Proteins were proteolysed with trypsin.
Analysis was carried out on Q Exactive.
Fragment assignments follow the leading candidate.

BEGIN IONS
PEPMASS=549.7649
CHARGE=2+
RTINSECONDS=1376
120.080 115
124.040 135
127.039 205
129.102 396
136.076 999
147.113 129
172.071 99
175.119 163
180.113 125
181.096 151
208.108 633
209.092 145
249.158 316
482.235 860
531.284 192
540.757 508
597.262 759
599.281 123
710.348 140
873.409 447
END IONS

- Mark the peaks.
  175.12 = y1 +R; 482.24 = y4 +YGS; 597.26 = y5 +D; 710.35 = y6 +I; 873.41 = y7 +Y; 208.11 = b2-H2O; 209.09 = b2-NH3; 599.28 = b5-H2O; 540.76 = precursor-H2O 2+; 136.08 = Imm-Y

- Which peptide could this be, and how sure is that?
  QPYIDYGSR (prob. 99%)

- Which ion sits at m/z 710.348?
  At m/z 710.348: y6, corresponding to the last 6 residues (IDYGSR), charge 1+.

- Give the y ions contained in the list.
  y1, y4, y5, y6 and y7.